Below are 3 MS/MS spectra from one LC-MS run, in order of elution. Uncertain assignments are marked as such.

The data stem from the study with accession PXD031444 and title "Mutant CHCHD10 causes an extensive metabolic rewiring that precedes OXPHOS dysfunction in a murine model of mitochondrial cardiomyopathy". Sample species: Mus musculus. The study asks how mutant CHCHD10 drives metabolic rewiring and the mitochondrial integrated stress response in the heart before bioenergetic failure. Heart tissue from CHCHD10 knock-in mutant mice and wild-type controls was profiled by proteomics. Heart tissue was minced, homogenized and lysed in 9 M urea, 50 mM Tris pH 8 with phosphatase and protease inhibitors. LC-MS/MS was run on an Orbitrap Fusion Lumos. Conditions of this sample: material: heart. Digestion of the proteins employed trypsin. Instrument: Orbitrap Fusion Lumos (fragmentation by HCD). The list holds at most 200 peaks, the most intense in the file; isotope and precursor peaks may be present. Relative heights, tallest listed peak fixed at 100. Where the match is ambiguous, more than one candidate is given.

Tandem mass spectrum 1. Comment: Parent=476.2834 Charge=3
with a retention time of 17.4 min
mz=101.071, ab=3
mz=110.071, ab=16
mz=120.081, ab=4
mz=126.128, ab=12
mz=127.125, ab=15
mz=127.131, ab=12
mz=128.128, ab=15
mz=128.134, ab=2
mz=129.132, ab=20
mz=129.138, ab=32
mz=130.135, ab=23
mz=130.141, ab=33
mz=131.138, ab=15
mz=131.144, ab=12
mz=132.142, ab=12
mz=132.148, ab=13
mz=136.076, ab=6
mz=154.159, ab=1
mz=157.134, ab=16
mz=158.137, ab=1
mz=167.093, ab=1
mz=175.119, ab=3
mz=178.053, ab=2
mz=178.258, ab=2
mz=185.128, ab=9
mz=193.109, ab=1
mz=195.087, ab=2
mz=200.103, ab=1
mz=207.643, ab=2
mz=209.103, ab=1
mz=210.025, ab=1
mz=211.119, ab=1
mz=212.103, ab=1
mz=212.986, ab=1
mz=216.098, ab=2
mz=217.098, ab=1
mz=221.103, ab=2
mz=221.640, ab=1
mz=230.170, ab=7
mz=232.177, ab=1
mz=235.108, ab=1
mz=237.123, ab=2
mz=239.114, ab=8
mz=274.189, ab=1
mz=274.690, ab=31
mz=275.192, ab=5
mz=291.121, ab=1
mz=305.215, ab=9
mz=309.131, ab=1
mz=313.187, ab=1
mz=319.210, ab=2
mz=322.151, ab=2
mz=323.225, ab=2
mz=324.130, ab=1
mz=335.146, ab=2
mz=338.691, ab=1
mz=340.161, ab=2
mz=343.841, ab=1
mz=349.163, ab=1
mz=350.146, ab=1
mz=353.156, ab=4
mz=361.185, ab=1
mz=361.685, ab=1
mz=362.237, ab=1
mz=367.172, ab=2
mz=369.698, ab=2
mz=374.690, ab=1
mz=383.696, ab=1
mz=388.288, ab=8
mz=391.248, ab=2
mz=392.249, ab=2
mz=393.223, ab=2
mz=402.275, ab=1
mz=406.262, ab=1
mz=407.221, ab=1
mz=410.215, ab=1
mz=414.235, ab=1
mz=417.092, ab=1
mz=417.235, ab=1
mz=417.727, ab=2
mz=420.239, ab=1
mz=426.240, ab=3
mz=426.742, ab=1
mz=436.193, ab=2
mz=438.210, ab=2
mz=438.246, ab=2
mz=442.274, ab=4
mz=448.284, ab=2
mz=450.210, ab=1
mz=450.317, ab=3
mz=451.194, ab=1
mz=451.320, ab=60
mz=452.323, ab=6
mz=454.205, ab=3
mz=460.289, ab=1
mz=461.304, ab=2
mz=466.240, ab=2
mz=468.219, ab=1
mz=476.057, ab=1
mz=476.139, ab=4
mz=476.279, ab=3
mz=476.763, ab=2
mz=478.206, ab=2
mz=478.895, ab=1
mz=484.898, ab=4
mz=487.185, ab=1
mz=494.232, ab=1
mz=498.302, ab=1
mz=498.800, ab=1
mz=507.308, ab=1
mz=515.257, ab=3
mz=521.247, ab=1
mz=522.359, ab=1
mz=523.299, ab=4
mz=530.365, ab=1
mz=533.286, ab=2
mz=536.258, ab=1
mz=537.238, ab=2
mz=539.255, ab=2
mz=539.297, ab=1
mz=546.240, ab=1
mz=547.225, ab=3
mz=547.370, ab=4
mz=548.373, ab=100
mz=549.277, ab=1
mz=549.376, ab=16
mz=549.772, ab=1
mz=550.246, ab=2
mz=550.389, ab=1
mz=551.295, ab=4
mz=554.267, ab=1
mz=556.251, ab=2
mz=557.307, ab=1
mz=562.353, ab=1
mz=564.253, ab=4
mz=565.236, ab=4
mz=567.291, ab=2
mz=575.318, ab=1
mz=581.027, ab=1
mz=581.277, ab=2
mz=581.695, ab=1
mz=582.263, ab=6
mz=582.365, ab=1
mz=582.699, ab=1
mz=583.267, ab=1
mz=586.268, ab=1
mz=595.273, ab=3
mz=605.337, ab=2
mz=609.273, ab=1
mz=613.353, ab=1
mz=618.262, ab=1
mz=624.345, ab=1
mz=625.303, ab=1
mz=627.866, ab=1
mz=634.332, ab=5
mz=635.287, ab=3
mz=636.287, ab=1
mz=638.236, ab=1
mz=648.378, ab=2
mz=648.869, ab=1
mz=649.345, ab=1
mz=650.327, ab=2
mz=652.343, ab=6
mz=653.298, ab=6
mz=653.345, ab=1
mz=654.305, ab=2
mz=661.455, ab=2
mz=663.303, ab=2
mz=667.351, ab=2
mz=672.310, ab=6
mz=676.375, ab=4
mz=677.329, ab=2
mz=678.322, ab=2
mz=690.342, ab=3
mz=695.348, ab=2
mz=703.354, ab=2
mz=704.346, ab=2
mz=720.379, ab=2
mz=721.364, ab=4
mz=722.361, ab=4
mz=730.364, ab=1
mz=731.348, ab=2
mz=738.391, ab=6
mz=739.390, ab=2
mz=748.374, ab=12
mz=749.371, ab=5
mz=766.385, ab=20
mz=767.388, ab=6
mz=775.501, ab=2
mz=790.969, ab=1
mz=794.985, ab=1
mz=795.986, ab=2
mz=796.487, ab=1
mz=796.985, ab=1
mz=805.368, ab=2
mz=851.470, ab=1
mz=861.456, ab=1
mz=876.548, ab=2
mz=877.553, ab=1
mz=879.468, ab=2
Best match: LAQTHTNIPK[TMTpro] (near certain, 99%)
Formula: C57[13C]7H108N16[15N]2O18
Monoisotopic mass: 1425.8265 Da
Cleavages seen: 8 of 9
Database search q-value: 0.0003
Organism: Mus musculus
Fragment matches: 101.071 imm(Q) | 110.071 imm(H) | 126.128 tag reporter | 127.125 tag reporter | 127.131 tag reporter | 128.128 tag reporter | 128.134 tag reporter | 129.132 tag reporter | 129.138 tag reporter | 130.135 tag reporter | 130.141 tag reporter | 131.138 tag reporter | 131.144 tag reporter | 132.142 tag reporter | 132.148 tag reporter | 157.134 a2 | 158.137 a2 M+1 | 185.128 b2 | 200.103 AQ internal | 211.119 TH-CO internal | 216.098 TN internal | 221.103 TH-H2O internal | 239.114 TH internal | 274.690 y2++ | 275.192 y2++ M+1 | 305.215 tag ion | 313.187 b3 | 322.151 THT-H2O internal | 335.146 HTN-H2O internal | 340.161 THT internal | 349.163 QTH-H2O internal | 353.156 HTN internal | 367.172 QTH internal | 374.690 b7-H2O++ | 383.696 b7++ | 414.235 b4 | 438.210 AQTH internal | 451.320 y1 | 452.323 y1 M+1 | 454.205 THTN internal | 466.240 HTNI internal | 468.219 QTHT internal | 498.302 y6-H2O++ | 498.800 y6-H2O++ M+1 | 507.308 y6++ | 523.299 a5 | 530.365 y2-H2O | 533.286 b5-H2O | 548.373 y2 | 549.376 y2 M+1 | 551.295 b5 | 613.353 y8-NH3++ | 624.345 a6 | 634.332 b6-H2O | 648.378 y9-H2O++ | 648.869 y9-NH3++ | 652.343 b6 | 653.345 b6 M+1 | 661.455 y3 | 738.391 a7 | 739.390 a7 M+1 | 748.374 b7-H2O | 749.371 b7-H2O M+1 | 766.385 b7 | 767.388 b7 M+1 | 775.501 y4 | 851.470 a8 | 861.456 b8-H2O | 876.548 y5 | 877.553 y5 M+1 | 879.468 b8

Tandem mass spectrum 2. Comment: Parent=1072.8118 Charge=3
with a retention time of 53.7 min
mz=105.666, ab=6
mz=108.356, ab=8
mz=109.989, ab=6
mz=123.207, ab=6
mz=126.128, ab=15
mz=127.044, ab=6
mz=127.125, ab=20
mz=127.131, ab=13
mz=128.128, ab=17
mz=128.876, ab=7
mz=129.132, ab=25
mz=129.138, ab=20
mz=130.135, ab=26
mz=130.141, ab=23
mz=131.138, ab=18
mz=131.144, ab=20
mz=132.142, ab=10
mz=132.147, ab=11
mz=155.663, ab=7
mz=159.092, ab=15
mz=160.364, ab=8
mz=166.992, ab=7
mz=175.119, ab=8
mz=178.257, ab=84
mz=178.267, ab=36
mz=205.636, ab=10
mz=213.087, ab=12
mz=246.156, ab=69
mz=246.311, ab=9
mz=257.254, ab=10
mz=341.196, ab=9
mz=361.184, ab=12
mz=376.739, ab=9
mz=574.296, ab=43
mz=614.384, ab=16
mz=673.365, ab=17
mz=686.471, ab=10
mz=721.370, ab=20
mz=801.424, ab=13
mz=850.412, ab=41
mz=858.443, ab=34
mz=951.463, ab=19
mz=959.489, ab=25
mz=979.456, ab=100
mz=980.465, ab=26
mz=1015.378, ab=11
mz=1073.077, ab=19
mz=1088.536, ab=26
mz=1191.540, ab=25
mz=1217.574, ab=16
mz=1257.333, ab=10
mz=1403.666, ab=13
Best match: [TMTpro]-DATEEEPDM[Oxidation]NGDTSWEETGGAVGGVDAR selected as M+1 (likely, 65%) or [TMTpro]-DATEEEPDM[Oxidation]N[Deamidated]GDTSWEETGGAVGGVDAR (long shot, 15%) or [TMTpro]-DATEEEPDMNGDTSW[Oxidation]EETGGAVGGVDAR selected as M+1 (long shot, 5%)
Organism: Mus musculus
Fragment matches for the leading candidate: 126.128 tag reporter | 127.125 tag reporter | 127.131 tag reporter | 128.128 tag reporter | 129.132 tag reporter | 129.138 tag reporter | 130.135 tag reporter | 130.141 tag reporter | 131.138 tag reporter | 131.144 tag reporter | 132.142 tag reporter | 132.147 tag reporter | 159.092 imm(W) | 175.119 y1 | 213.087 PD internal | 246.156 y2 | 361.184 y3 | 574.296 y6 | 673.365 y7 | 721.370 b4 | 801.424 y9 | 850.412 b5 | 858.443 y10 | 951.463 a6 | 959.489 y11 | 979.456 b6 | 980.465 b6 M+1 | 1088.536 y12 | 1191.540 b8 | 1217.574 y13 | 1403.666 y14

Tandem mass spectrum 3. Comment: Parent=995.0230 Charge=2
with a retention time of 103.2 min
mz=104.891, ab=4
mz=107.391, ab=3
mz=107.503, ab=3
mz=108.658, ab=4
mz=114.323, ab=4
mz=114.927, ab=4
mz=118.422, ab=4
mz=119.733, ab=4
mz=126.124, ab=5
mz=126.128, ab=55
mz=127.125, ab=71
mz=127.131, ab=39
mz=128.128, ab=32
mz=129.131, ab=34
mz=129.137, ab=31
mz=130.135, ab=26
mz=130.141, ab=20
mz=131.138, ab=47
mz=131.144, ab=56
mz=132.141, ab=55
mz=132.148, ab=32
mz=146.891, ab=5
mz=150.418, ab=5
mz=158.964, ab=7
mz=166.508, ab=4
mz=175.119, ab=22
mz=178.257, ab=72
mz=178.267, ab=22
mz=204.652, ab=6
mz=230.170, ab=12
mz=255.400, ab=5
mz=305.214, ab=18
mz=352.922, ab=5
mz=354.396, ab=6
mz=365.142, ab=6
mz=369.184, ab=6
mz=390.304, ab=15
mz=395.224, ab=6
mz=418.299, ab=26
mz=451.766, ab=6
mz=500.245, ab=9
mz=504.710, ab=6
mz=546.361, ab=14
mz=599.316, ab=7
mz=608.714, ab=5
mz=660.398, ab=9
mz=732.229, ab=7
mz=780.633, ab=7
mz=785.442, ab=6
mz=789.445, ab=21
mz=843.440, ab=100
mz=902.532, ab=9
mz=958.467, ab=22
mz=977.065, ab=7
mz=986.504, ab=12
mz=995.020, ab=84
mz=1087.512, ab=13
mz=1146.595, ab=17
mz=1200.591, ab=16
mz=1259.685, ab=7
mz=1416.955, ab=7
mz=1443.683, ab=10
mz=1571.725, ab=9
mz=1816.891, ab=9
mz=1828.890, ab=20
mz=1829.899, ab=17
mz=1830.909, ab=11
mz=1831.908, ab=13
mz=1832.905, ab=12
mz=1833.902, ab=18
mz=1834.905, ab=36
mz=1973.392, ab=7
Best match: [TMTpro]-LQNEIEDLMVD[Dehydrated]VER (toss-up, 60%) or [TMTpro]-LQNEIEDLMVDVE[Dehydrated]R (long shot, 30%)
Positional isomers that this scan does not fully resolve.
Fragment matches for the leading candidate: 126.124 tag reporter | 126.128 tag reporter | 127.125 tag reporter | 127.131 tag reporter | 128.128 tag reporter | 129.131 tag reporter | 129.137 tag reporter | 130.135 tag reporter | 130.141 tag reporter | 131.138 tag reporter | 131.144 tag reporter | 132.141 tag reporter | 132.148 tag reporter | 175.119 y1 | 305.214 tag ion | 390.304 a1 | 418.299 b1 | 500.245 y4 | 546.361 b2 | 599.316 y5 | 660.398 b3 | 789.445 b4 | 843.440 y7 | 902.532 b5 | 958.467 y8 | 986.504 p-NH3++ | 995.020 p++ | 1087.512 y9 | 1146.595 b7 | 1200.591 y10 | 1259.685 b8 | 1443.683 y12 | 1571.725 y13